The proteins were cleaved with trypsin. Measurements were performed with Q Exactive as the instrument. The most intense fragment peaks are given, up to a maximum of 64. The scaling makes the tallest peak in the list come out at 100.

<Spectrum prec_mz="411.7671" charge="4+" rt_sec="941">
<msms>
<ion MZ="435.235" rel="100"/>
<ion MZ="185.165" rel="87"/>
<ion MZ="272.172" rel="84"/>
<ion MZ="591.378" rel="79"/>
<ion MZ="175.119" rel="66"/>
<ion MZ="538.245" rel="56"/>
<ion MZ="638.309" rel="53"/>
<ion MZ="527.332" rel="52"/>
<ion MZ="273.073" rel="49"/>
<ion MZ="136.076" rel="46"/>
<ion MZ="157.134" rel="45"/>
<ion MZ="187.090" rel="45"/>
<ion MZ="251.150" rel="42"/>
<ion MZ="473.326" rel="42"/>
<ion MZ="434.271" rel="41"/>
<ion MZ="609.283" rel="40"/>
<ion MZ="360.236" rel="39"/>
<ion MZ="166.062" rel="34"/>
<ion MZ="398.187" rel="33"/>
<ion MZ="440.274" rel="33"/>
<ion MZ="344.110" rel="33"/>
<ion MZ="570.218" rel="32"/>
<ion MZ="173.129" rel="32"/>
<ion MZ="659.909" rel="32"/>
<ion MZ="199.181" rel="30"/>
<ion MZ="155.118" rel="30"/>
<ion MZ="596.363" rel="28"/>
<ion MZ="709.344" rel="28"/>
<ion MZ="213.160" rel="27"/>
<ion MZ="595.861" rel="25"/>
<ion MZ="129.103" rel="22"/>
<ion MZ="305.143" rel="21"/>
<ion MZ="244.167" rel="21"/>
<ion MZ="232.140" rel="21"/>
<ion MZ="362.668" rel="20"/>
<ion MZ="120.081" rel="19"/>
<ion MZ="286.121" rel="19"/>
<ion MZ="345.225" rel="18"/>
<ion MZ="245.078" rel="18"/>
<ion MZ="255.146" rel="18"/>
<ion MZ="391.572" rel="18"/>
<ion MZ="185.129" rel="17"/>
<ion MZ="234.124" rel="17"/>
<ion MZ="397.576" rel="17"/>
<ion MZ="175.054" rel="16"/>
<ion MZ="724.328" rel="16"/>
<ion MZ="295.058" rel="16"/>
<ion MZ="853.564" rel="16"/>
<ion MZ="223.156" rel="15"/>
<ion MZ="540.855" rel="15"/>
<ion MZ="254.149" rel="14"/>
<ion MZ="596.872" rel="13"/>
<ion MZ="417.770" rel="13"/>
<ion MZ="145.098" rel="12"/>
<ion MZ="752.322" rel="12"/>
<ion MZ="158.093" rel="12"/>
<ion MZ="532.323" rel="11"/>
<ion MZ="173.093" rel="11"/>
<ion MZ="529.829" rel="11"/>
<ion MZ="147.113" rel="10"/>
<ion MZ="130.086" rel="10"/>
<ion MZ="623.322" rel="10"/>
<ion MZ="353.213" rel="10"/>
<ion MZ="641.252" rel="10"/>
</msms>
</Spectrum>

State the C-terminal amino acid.
Lysine, i.e. K.

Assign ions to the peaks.
129.103 [y1-H2O] | 130.086 [y1-NH3] | 147.113 [y1] | 185.165 [a2] | 213.160 [b2] | 360.236 [y3] | 440.274 [y12+++] | 529.829 [b10++] | 540.855 [y10++] | 591.378 [y11++] | 659.909 [y12++] | 853.564 [y8]

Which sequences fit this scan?
VIIHTARPGIIIGRK, probability 0.99

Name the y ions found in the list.
y1, y3, y8, y10, y11 and y12.

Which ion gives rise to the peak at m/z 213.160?
The signal at m/z 213.160 is annotated b2: the first 2 residues (VI), charge 1+.

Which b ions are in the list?
b2 and b10.